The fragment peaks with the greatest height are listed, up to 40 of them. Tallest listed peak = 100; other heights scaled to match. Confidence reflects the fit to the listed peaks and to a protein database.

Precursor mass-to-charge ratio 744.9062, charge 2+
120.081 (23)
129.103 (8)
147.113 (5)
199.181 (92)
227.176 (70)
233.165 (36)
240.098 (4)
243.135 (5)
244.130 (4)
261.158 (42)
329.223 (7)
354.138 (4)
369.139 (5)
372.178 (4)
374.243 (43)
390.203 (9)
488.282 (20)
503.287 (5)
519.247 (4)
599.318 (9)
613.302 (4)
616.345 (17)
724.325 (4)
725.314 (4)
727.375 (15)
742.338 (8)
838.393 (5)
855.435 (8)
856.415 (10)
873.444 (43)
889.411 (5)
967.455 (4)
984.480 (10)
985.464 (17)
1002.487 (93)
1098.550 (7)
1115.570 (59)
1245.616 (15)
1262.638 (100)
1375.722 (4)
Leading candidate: IIFLEEQQNLNK
How sure: very high, 99%
Next best: none in contention
Molecular formula: C67H109N17O21
Error: -0.4 ppm
Matched intensity: 89%
Backbone bonds with an ion: 10 of 11
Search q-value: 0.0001
Protein: Protein lava lamp-like (LOC113508037, A0A7E5X0V2)
Measured neutral mass: 1487.798 Da
Order not shown by the fragments: E6-Q7
Marked peaks:
120.081 (23) <imm F>
129.103 (8) <y_1-H2O+>
147.113 (5) <y_1+>
199.181 (92) <a_2+>
227.176 (70) <b_2+>
233.165 (36) <unknown>
240.098 (4) <unknown>
243.135 (5) <int LE>
244.130 (4) <y_2-NH3+>
261.158 (42) <y_2+>
329.223 (7) <unknown>
354.138 (4) <unknown>
369.139 (5) <unknown>
372.178 (4) <int LEE>
374.243 (43) <b_3+>
390.203 (9) <int FLE>
488.282 (20) <y_4+>
503.287 (5) <int IFLE>
519.247 (4) <int FLEE>
599.318 (9) <y_5-NH3+>
613.302 (4) <unknown>
616.345 (17) <y_5+>
724.325 (4) <unknown>
725.314 (4) <unknown>
727.375 (15) <y_6-NH3+>
742.338 (8) <unknown>
838.393 (5) <unknown>
855.435 (8) <y_7-H2O+>
856.415 (10) <y_7-NH3+>
873.444 (43) <y_7+>
889.411 (5) <unknown>
967.455 (4) <unknown>
984.480 (10) <y_8-H2O+>
985.464 (17) <y_8-NH3+>
1002.487 (93) <y_8+>
1098.550 (7) <b_9-NH3+>
1115.570 (59) <b_9+>
1245.616 (15) <y_10-NH3+>
1262.638 (100) <y_10+>
1375.722 (4) <y_11+>

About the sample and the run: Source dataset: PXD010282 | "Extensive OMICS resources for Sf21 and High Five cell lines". Species listed for the study: Spodoptera frugiperda and Trichoplusia ni. Sample details: strain: High Five; material: cells; extract: tryptic peptides, high pH reversed-phase prefractionated; method: MaxQuant Andromeda peak list, HCD FTMS. For digestion, trypsin was used. Fragments with a clear isotope pattern were recalculated as singly charged ions.